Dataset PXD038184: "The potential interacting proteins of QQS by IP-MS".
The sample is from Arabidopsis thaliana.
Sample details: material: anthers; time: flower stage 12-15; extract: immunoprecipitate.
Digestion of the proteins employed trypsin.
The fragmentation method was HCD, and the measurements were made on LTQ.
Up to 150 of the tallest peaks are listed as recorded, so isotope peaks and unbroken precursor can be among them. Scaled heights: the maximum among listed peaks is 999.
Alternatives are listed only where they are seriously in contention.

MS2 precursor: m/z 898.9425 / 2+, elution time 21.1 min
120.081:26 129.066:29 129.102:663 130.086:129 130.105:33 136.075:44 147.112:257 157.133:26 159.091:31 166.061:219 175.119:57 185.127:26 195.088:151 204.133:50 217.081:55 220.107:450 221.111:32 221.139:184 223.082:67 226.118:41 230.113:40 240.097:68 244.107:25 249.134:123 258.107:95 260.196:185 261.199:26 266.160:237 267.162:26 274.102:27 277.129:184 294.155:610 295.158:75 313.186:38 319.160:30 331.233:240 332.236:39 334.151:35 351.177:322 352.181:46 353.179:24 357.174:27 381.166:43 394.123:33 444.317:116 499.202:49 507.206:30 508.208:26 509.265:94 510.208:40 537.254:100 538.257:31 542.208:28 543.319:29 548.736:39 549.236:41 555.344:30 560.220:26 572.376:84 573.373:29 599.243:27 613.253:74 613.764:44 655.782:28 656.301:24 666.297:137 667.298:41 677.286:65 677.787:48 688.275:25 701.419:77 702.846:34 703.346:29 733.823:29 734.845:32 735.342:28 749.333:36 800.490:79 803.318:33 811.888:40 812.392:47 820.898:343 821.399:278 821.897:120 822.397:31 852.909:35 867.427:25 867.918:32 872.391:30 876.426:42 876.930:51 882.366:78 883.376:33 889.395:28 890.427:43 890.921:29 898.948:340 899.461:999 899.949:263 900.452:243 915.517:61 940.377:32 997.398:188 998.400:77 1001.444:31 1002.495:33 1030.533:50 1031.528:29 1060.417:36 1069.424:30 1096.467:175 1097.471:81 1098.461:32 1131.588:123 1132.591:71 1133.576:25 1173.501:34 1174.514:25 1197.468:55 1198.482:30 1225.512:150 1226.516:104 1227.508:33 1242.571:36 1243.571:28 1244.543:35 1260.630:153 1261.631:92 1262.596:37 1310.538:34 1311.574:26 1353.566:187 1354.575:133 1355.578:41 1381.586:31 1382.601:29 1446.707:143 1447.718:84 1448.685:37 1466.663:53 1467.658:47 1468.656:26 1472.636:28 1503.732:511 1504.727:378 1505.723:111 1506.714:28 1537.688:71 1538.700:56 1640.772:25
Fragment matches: 129.10 (a1) | 130.09 (y1-NH3) | 130.11 (a1 iso1) | 147.11 (y1) | 157.13 (int. IA-CO) | 159.09 (imm. W) | 185.13 (int. IA) | 195.09 (int. HG) | 217.08 (int. TD) | 230.11 (int. EQ-CO) | 240.10 (int. EQ-H2O) | 244.11 (int. GW) | 258.11 (int. EQ) | 260.20 (y2) | 261.20 (y2 iso1) | 266.16 (a2) | 267.16 (a2 iso1) | 294.16 (b2) | 295.16 (b2 iso1) | 313.19 (int. QIA) | 331.23 (y3) | 332.24 (y3 iso1) | 351.18 (b3) | 352.18 (b3 iso1) | 357.17 (int. VEQ) | 381.17 (int. HGW) | 444.32 (y4) | 499.20 (b8²⁺) | 510.21 (int. HGWE) | 537.25 (b4) | 538.26 (b4 iso1) | 548.74 (b9²⁺) | 549.24 (b9²⁺ iso1) | 555.34 (y5-NH3) | 572.38 (y5) | 613.25 (b10²⁺) | 666.30 (b5) | 667.30 (b5 iso1) | 677.29 (b11²⁺) | 677.79 (b11²⁺ iso1) | 701.42 (y6) | 733.82 (b12²⁺) | 749.33 (b6-H2O) | 800.49 (y7) | 811.89 (y14-H2O²⁺) | 812.39 (y14-NH3²⁺) | 820.90 (y14²⁺) | 821.40 (y14²⁺ iso1) | 821.90 (y14²⁺ iso2) | 822.40 (y14²⁺ iso3) | 882.37 (b7) | 883.38 (b7 iso1) | 890.43 (p-NH3²⁺) | 890.92 (p-NH3²⁺ iso1) | 915.52 (y8) | 997.40 (b8) | 998.40 (b8 iso1) | 1030.53 (y9) | 1031.53 (y9 iso1) | 1096.47 (b9) | 1097.47 (b9 iso1) | 1131.59 (y10) | 1132.59 (y10 iso1) | 1225.51 (b10) | 1226.52 (b10 iso1) | 1260.63 (y11) | 1261.63 (y11 iso1) | 1353.57 (b11) | 1354.58 (b11 iso1) | 1355.58 (b11 iso2) | 1446.71 (y12) | 1447.72 (y12 iso1) | 1466.66 (b12) | 1467.66 (b12 iso1) | 1468.66 (b12 iso2) | 1503.73 (y13) | 1504.73 (y13 iso1) | 1505.72 (y13 iso2) | 1506.71 (y13 iso3) | 1537.69 (b13) | 1538.70 (b13 iso1) | 1640.77 (y14)
Matches:
1. [+57.0215]-VHGWETDDVEQIAIK (very weak, 35%)
2. VH[+57.0215]GWETDDVEQIAIK (very weak, 30%)
Localization is not certain.
Precursor neutral mass: 1795.870 Da